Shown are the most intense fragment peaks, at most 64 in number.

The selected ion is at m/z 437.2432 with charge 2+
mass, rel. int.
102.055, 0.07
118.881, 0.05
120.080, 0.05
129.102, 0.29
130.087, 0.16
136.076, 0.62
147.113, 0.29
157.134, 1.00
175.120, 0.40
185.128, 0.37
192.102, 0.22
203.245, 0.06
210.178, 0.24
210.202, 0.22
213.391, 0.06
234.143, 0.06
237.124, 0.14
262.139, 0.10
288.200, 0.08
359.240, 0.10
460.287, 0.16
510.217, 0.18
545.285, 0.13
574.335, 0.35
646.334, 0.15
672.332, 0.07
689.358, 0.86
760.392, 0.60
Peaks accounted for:
175.120	y1
288.200	y2
359.240	y3
460.287	y4
574.335	y5
689.358	y6
760.392	y7
185.128	b2
672.332	y6-NH3
157.134	a2
Rank 1: LADNTALR (firm, 99%)
Modifications: none
Molecular formula: C36H64N12O13
Theoretical neutral mass: 872.4716 Da
Precursor mass error: +0.3 ppm
Matched intensity: 57%
Bonds covered: 7 of 7
Protein match: Alanine dehydrogenase (ald, Q08352)
Residues: 332-339
Specificity: one end was not made by the enzyme
Residues whose order the peaks leave open: none

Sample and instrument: Sample: Bacillus subtilis subsp. subtilis str. 168. The sample: strain: 168. The digest was prepared with trypsin. The experiment used Q Exactive as its mass spectrometer.